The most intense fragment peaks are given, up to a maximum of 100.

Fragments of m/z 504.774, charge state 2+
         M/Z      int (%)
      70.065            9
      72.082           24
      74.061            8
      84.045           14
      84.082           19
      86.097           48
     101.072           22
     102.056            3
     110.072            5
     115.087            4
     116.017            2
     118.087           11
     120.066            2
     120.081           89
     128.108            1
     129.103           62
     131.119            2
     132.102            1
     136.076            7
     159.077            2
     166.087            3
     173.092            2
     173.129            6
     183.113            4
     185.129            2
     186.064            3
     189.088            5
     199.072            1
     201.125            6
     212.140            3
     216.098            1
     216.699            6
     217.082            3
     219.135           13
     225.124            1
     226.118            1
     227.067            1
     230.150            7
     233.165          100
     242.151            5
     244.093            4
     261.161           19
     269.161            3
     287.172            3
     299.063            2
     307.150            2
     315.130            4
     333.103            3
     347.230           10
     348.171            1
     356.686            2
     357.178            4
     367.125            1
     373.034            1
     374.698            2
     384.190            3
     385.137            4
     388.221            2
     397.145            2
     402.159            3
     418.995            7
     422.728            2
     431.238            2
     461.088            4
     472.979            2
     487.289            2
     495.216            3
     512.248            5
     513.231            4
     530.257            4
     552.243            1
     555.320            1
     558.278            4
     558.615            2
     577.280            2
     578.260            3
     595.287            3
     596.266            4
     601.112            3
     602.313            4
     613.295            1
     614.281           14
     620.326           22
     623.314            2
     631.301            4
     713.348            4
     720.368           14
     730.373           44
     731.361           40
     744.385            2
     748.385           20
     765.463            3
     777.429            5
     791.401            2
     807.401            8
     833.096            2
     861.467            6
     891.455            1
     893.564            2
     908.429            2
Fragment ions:
118.087 → y1 +V
219.135 → y2 +T
347.230 → y3 +K
620.326 → y6 +DGT
748.385 → y7 +Q
374.698 → y7++
861.467 → y8 +L
431.238 → y8++
261.161 → b2 +FL
891.455 → b8
201.125 → y2-H2O
487.289 → y5-H2O
602.313 → y6-H2O
730.373 → y7-H2O
731.361 → y7-NH3
422.728 → y8-NH3++
233.165 → a2
159.077 → internal GT
212.140 → internal TK-H2O
216.098 → internal QD-CO
230.150 → internal TK
242.151 → internal LQ
244.093 → internal QD
269.161 → internal GTK-H2O
287.172 → internal GTK
357.178 → internal LQD
388.221 → internal GTKT
72.082 → immonium V
74.061 → immonium T
84.045 → immonium Q-NH3
84.082 → immonium K-NH3
86.097 → immonium L/I
101.072 → immonium Q
120.081 → immonium F
Possible identities:
- FLQDGTKTV (99%)
Share of listed intensity explained: 66%; Bond coverage: 6 of 8; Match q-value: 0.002; Taxon: Homo sapiens; Residues the ladder does not order: D4-T6

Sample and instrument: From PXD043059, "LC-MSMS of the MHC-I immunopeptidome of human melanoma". Organism(s): Homo sapiens. Sample details: extract: MHC class I immunoprecipitated peptides. Enzyme: none (no digestion step). The mass spectrometer was orbitrap.